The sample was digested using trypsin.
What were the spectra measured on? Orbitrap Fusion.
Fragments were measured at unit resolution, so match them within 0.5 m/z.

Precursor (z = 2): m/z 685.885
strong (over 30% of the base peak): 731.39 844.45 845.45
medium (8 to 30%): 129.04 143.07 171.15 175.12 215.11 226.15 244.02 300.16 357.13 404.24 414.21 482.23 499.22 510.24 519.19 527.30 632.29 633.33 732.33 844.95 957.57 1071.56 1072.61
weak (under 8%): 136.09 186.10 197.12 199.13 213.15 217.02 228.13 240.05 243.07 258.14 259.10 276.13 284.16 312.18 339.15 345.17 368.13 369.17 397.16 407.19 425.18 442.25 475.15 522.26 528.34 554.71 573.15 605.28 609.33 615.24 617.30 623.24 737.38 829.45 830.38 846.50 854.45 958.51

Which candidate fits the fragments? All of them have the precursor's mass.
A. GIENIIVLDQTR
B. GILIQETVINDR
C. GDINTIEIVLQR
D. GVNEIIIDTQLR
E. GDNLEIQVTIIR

Option A: GIENIIVLDQTR. Looking at matched b and y ions, we get 13 for A, 7 for B, 1 for C, 3 for D and 1 for E.

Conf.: 0.99
Ion assignments:
ion	m/z
a2	143.07
b2	171.15
y1	175.12
y2-H2O	258.14
y2-NH3	259.10
y2	276.13
b3	300.16
b4-NH3	397.16
y3	404.24
b4	414.21
a5	499.22
b5-NH3	510.24
y4	519.19
b5	527.30
y5-NH3	615.24
y5	632.29
y5 iso1	633.33
y6	731.39
y6 iso1	732.33
y7	844.45
y8	957.57
y8 iso1	958.51
y9	1071.56
y9 iso1	1072.61